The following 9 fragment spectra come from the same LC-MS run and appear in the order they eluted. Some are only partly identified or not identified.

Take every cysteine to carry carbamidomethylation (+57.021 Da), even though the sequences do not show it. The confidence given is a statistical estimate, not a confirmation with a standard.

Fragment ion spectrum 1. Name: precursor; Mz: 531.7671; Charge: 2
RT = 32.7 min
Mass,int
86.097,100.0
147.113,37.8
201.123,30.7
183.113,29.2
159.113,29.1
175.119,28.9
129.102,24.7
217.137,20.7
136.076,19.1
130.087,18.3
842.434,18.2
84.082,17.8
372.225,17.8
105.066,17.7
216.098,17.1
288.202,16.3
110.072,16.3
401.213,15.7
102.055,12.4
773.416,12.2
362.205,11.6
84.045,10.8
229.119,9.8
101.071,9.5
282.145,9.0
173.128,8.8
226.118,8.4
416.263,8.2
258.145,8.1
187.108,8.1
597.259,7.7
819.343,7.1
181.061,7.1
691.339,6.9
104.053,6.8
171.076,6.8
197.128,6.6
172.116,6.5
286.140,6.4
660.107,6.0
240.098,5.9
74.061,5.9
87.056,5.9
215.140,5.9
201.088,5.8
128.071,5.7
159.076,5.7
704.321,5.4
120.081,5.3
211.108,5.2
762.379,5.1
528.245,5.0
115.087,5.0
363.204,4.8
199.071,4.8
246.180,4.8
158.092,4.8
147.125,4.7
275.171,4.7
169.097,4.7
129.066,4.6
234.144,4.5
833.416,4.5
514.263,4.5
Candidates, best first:
* EVAASMTPQK isolated at M+1	90%
Annotated peaks: {"147.113": "y1", "275.171": "y2", "372.225": "y3", "691.339": "y6", "762.379": "y7", "833.416": "y8", "229.119": "b2", "129.102": "y1-H2O", "130.087": "y1-NH3", "258.145": "y2-NH3", "211.108": "b2-H2O", "282.145": "b3-H2O", "102.055": "a1", "201.123": "a2", "74.061": "immonium T", "84.045": "immonium E-H2O", "84.082": "immonium K-NH3", "101.071": "immonium Q", "104.053": "immonium M"}

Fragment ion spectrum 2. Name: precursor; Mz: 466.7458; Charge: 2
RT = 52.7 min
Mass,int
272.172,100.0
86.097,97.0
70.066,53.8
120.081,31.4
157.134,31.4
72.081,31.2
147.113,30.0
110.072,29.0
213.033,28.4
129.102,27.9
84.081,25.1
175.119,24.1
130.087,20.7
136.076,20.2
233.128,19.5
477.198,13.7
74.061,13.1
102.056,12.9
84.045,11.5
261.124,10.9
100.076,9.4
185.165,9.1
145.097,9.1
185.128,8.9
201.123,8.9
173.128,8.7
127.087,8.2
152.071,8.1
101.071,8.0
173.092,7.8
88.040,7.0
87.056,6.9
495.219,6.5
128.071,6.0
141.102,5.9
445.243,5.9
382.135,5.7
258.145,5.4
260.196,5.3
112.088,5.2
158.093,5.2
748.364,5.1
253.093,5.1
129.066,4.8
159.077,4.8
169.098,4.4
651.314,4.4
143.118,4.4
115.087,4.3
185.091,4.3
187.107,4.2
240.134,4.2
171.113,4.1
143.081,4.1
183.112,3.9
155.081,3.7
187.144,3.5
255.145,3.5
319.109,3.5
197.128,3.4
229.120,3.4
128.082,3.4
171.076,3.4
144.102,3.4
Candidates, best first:
* ALPYTDPR	98%
Specificity: one end was not made by the enzyme
Annotated peaks: {"175.119": "y1", "272.172": "y2", "651.314": "y5", "748.364": "y6", "185.128": "b2", "445.243": "b4", "158.093": "y1-NH3", "255.145": "y2-NH3", "157.134": "a2", "233.128": "int(PY-CO)", "261.124": "int(PY)", "477.198": "int(PYTD)", "70.066": "immonium P", "74.061": "immonium T", "86.097": "immonium L/I", "88.040": "immonium D", "112.088": "immonium R-NH3", "136.076": "immonium Y"}

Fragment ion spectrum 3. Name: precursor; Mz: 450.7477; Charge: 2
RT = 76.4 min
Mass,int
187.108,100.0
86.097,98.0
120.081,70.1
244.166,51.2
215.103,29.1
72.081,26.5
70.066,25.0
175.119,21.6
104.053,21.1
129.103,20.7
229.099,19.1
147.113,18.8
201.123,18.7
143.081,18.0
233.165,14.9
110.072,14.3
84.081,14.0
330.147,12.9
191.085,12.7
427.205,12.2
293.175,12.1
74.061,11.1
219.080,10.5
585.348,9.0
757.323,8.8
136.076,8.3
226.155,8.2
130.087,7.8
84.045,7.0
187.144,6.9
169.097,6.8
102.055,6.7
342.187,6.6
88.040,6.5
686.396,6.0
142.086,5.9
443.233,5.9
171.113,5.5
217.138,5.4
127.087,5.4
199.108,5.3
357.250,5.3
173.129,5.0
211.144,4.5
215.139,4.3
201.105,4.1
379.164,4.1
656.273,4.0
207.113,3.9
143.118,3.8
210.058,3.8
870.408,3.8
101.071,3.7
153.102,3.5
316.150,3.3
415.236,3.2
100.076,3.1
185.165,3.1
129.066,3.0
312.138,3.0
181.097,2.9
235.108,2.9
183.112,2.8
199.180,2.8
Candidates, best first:
* DVTPMIPK	95%
Annotated peaks: {"147.113": "y1", "244.166": "y2", "357.250": "y3", "585.348": "y5", "293.175": "y5^2+", "686.396": "y6", "215.103": "b2", "316.150": "b3", "129.103": "y1-H2O", "130.087": "y1-NH3", "226.155": "y2-H2O", "88.040": "a1", "187.108": "a2", "171.113": "int(TP-CO)", "173.129": "int(VT-CO)", "181.097": "int(TP-H2O)", "183.112": "int(VT-H2O)", "199.108": "int(TP)", "201.105": "int(PM-CO)", "201.123": "int(VT)", "211.144": "int(IP)", "229.099": "int(PM)", "312.138": "int(TPM-H2O)", "330.147": "int(TPM)", "342.187": "int(PMI)", "443.233": "int(TPMI)", "70.066": "immonium P", "72.081": "immonium V", "74.061": "immonium T", "84.081": "immonium K-NH3", "86.097": "immonium L/I", "104.053": "immonium M"}

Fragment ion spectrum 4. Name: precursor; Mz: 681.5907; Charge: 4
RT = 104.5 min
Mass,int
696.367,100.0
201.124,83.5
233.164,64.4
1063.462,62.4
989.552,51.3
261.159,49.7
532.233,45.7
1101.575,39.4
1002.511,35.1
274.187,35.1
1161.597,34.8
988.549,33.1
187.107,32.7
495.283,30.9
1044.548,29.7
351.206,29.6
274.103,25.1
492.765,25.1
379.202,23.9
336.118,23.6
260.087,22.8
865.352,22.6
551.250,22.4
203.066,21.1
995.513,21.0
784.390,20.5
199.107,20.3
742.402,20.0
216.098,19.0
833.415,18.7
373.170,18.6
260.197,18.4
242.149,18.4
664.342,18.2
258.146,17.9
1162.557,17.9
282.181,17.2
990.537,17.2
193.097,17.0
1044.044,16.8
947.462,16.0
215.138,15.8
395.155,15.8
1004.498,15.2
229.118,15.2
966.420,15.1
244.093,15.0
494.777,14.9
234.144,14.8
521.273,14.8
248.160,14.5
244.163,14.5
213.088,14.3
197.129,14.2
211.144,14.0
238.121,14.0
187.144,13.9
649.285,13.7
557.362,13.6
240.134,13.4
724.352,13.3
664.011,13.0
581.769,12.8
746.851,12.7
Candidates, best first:
* SN[+0.9840]GYDVPPLNPHSIQVNEEREISK	60%
Annotated peaks: {"234.144": "y2", "1004.498": "y8", "995.513": "y17^2+", "664.011": "y17^3+", "1044.044": "y18^2+", "696.367": "y18^3+", "203.066": "b2", "260.087": "b3", "746.851": "b14^2+", "664.342": "y11-NH3^2+", "1044.548": "y18^2+ 13C"}

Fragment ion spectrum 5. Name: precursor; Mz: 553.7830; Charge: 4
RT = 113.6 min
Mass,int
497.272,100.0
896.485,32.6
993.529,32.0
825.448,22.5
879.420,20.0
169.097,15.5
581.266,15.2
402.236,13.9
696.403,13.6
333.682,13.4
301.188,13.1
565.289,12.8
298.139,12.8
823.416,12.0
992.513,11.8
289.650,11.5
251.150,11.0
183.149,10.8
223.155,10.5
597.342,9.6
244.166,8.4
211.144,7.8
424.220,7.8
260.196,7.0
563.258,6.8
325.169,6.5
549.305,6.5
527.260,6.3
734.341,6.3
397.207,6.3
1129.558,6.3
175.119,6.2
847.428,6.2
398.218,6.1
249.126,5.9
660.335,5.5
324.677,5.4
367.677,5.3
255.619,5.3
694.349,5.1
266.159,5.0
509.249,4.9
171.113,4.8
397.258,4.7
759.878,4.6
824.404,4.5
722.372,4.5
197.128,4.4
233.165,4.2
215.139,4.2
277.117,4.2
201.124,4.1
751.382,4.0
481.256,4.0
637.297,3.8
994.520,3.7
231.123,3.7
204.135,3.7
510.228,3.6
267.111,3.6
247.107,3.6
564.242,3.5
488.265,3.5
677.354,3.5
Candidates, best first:
* KHEDAIEFIHISDQFTGPK	99%
Annotated peaks: {"244.166": "y2", "301.188": "y3", "402.236": "y4", "549.305": "y5", "677.354": "y6", "879.420": "y8", "992.513": "y9", "1129.558": "y10", "565.289": "y10^2+", "759.878": "y13^2+", "266.159": "b2", "510.228": "b4", "255.619": "b4^2+", "581.266": "b5", "694.349": "b6", "660.335": "y6-NH3", "751.382": "y13-NH3^2+", "247.107": "b4-NH3^2+", "563.258": "b5-H2O", "564.242": "b5-NH3", "823.416": "b14-H2O^2+", "398.218": "int(FIH)", "527.260": "int(EFIH)"}

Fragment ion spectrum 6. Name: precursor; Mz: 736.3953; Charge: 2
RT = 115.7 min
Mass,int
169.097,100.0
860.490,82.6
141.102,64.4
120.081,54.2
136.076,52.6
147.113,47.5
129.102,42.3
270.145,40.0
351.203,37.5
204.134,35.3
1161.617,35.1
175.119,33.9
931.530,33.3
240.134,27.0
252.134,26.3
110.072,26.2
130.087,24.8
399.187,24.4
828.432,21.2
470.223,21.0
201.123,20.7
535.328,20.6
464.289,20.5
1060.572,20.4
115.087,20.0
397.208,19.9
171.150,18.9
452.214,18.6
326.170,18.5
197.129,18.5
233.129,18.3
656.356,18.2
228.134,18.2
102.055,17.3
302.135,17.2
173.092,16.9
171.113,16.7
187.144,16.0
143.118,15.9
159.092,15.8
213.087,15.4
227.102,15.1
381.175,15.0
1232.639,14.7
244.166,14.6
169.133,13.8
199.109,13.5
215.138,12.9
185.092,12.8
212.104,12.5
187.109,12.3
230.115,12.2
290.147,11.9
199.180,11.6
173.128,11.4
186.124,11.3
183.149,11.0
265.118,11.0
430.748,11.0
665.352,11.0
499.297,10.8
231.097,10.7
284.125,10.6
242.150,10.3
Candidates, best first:
* AAPATEAPEVALFGK	99%
Specificity: one end was not made by the enzyme
Annotated peaks: {"147.113": "y1", "204.134": "y2", "351.203": "y3", "464.289": "y4", "535.328": "y5", "860.490": "y8", "430.748": "y8^2+", "931.530": "y9", "1060.572": "y10", "1161.617": "y11", "665.352": "y13^2+", "240.134": "b3", "129.102": "y1-H2O", "130.087": "y1-NH3", "186.124": "y2-H2O", "187.109": "y2-NH3", "656.356": "y13-H2O^2+", "115.087": "a2", "252.134": "int(PAT-H2O)", "270.145": "int(PAT)", "284.125": "int(ATE-H2O)", "302.135": "int(ATE)", "326.170": "int(PEV)", "397.208": "int(APEV)", "399.187": "int(PATE)", "470.223": "int(PATEA)", "102.055": "immonium E", "120.081": "immonium F"}

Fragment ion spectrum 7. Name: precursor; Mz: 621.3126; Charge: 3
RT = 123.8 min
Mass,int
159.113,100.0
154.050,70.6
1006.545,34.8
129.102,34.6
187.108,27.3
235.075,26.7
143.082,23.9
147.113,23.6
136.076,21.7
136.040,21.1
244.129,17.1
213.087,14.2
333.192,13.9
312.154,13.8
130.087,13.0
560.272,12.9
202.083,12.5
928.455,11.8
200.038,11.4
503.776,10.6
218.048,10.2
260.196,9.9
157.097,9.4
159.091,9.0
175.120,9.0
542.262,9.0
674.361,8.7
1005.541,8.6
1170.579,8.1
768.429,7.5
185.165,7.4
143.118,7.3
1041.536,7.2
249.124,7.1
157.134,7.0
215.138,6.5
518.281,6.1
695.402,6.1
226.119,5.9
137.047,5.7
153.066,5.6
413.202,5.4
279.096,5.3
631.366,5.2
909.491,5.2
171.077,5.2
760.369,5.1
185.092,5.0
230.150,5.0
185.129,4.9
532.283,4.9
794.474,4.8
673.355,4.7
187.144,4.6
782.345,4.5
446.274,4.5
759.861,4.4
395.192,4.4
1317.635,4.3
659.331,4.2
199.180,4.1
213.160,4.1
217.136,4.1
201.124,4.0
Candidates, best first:
* SVGVSNFEICHLEELK isolated at M+1	99%
Annotated peaks: {"147.113": "y1", "260.196": "y2", "518.281": "y4", "631.366": "y5", "768.429": "y6", "928.455": "y7", "1041.536": "y8", "1170.579": "y9", "1317.635": "y10", "659.331": "y10^2+", "759.861": "y12^2+", "187.108": "b2", "244.129": "b3", "129.102": "y1-H2O", "130.087": "y1-NH3", "226.119": "b3-H2O", "159.113": "a2", "760.369": "y12^2+ 13C"}

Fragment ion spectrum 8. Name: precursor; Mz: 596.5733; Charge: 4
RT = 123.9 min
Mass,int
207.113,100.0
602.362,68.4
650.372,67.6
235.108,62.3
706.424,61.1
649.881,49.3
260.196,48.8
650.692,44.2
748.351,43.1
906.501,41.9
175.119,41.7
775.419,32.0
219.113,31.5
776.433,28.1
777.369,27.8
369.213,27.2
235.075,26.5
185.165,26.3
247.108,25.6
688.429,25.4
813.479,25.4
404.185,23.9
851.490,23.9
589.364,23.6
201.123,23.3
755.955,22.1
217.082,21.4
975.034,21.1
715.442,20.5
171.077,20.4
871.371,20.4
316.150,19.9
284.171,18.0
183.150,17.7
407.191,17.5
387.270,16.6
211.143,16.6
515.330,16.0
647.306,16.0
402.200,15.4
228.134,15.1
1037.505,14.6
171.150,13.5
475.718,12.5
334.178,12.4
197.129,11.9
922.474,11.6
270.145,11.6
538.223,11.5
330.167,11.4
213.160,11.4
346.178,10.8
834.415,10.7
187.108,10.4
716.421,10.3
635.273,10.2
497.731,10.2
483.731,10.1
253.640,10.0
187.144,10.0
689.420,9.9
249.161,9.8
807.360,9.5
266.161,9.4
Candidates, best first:
* SM[+15.9949]VVHGEDVIGREQLLSQLVR isolated at M+2	99%
Annotated peaks: {"175.119": "y1", "387.270": "y3", "515.330": "y4", "602.362": "y5", "715.442": "y6", "649.881": "y11^2+", "706.424": "y12^2+", "755.955": "y13^2+", "813.479": "y14^2+", "906.501": "y16^2+", "975.034": "y17^2+", "235.075": "b2", "871.371": "b8", "777.369": "b14^2+", "171.077": "b2-CH4SO", "270.145": "b3-CH4SO", "369.213": "b4-CH4SO", "807.360": "b8-CH4SO", "346.178": "int(M[+15.9949]VV)"}

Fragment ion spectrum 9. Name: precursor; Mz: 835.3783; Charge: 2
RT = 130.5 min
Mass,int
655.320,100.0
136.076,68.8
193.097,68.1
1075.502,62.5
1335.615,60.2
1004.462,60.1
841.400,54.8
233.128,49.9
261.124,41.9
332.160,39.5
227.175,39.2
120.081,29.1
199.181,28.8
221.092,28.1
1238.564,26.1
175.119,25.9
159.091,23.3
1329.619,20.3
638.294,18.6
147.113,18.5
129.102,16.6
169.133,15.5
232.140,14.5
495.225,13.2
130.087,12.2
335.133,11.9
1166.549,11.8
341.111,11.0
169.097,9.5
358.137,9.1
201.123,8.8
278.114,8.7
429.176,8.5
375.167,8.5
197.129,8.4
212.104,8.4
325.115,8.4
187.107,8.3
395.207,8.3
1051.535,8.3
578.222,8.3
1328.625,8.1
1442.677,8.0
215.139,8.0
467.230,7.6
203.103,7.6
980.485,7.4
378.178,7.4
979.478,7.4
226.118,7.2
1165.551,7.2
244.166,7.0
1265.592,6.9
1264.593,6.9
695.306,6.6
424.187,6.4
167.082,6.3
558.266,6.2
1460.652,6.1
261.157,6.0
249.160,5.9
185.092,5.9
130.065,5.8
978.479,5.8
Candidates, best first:
* GYNPYAYWPYYGR	99%
Specificity: one end was not made by the enzyme
Annotated peaks: {"175.119": "y1", "232.140": "y2", "395.207": "y3", "558.266": "y4", "655.320": "y5", "841.400": "y6", "1004.462": "y7", "1075.502": "y8", "1238.564": "y9", "1335.615": "y10", "221.092": "b2", "335.133": "b3", "378.178": "y3-NH3", "638.294": "y5-NH3", "578.222": "b5-NH3", "193.097": "a2", "212.104": "int(NP)", "233.128": "int(PY-CO)", "261.124": "int(PY)", "278.114": "int(YN)", "332.160": "int(PYA)", "375.167": "int(YNP)", "424.187": "int(PYY)", "495.225": "int(PYAY)", "136.076": "immonium Y", "159.091": "immonium W"}

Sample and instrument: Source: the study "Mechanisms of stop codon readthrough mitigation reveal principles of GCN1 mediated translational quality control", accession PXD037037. Species listed for the study: Caenorhabditis elegans and Homo sapiens. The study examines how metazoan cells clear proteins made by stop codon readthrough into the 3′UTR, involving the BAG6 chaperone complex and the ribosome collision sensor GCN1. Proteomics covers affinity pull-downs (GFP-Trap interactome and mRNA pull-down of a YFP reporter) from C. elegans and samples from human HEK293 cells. The sample was digested using trypsin. The mass spectrometer used was Q Exactive HF, with HCD as the fragmentation method.